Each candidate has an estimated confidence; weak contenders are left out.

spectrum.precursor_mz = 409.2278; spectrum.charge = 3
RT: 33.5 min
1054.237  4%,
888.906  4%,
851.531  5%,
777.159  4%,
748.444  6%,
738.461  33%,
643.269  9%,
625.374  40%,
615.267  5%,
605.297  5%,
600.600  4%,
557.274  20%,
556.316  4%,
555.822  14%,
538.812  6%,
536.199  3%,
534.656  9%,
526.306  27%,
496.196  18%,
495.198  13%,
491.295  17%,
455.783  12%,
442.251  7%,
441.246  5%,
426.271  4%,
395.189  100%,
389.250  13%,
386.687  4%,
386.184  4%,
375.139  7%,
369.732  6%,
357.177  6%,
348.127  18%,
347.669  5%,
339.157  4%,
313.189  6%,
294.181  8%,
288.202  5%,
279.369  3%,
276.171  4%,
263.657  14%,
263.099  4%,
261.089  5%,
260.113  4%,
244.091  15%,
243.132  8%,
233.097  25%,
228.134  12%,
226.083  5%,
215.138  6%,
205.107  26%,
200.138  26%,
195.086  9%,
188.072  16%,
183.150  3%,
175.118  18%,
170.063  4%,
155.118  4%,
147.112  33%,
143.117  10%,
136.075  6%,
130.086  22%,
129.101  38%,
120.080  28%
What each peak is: y(1) at 175.118 | y(2) at 288.202 | y(3) at 389.250 | y(4) at 526.306 | y(4)^2+ at 263.657 | y(5) at 625.374 | y(5)^2+ at 313.189 | y(6) at 738.461 | y(6)^2+ at 369.732 | y(7) at 851.531 | y(7)^2+ at 426.271 | b(2) at 261.089 | y(9)-H2O^2+ at 538.812 | a(2) at 233.097 | int. ENI at 357.177
ID: MENIIVHTIR [99%]
Formula: C53H92N16O15S
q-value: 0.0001
Protein match: mRNA transport homolog 4 (mtr-4, Q23223)
Position in protein: 80-89
Organism: Caenorhabditis elegans

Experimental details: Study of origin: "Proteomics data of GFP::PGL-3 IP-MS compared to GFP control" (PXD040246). The sample is from Caenorhabditis elegans. Experimental condition: material: embryos; treatment: heat stress (26 °C); extract: GFP-Trap immunoprecipitation. Peptides were generated by digestion with trypsin. Data were collected with HCD fragmentation on Orbitrap Exploris 480.